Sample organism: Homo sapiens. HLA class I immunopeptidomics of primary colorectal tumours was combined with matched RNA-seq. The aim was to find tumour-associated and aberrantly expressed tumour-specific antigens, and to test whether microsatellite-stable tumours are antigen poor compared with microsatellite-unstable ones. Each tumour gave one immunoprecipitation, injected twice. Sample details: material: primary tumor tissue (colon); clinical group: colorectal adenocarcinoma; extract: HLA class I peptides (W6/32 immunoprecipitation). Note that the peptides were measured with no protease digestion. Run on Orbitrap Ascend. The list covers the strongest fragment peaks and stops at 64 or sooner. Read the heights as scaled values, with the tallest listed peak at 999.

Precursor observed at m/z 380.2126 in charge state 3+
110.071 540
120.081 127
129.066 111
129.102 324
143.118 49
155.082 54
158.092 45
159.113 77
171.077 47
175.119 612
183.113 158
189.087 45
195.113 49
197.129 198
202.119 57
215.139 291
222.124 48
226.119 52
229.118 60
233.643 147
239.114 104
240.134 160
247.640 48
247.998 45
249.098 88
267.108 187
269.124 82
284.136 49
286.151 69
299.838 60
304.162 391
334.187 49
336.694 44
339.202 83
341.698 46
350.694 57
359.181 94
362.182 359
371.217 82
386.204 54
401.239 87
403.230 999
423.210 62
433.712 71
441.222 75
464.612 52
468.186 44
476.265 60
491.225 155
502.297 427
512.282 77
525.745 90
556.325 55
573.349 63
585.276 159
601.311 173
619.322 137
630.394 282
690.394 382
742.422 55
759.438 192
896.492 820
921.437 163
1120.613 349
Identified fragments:
m/z 175.119: y1
m/z 304.162: y2
m/z 403.230: y3
m/z 202.119: y3^2
m/z 502.297: y4
m/z 630.394: y5
m/z 759.438: y6
m/z 896.492: y7
m/z 158.092: y1-17
m/z 286.151: y2-18
m/z 386.204: y3-17
m/z 371.217: y6-18^2
m/z 362.182: b3-18
m/z 491.225: b4-18
m/z 619.322: b5-18
m/z 215.139: a2
m/z 229.118: internal VE
m/z 239.114: internal HE-28
m/z 249.098: internal HE-18
m/z 267.108: internal HE
m/z 110.071: immonium H
Likeliest peptide: EIHEKVVER (prob. 0.99)
Calculated mass: 1137.6142 Da | Error: +1.5 ppm | Bond coverage: 7 of 8 | Taxon: Homo sapiens | Measured neutral mass: 1137.616 Da